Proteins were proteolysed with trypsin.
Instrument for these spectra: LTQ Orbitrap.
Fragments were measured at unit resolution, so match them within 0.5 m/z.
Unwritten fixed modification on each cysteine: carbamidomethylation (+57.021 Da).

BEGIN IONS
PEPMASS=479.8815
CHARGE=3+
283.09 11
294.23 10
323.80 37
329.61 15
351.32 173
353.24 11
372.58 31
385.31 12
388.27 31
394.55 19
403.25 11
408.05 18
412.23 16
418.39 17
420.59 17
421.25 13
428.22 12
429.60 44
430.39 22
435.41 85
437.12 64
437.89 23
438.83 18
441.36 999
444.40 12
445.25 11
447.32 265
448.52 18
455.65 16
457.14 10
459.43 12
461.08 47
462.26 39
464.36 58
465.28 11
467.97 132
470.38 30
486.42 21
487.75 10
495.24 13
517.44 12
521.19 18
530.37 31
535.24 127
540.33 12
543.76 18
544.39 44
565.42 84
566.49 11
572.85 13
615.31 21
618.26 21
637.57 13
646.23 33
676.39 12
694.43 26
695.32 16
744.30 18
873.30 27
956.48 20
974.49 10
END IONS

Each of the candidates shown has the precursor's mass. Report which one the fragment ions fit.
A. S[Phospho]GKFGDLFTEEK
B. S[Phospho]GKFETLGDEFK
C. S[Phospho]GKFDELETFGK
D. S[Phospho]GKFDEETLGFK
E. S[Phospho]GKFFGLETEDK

Option D: S[Phospho]GKFDEETLGFK. Matched b and y ion counts: 5 for A, 5 for B, 11 for C, 19 for D and 4 for E.

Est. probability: 0.99
Peaks accounted for: 323.80 b6-H3PO4++, 351.32 y3, 388.27 b7-H3PO4++, 464.36 y4, 465.28 y4 13C, 535.24 b9-H2O++, 544.39 b9++, 565.42 y5, 566.49 y5 13C, 615.31 b5, 694.43 y6, 873.30 b7, 956.48 b8-H2O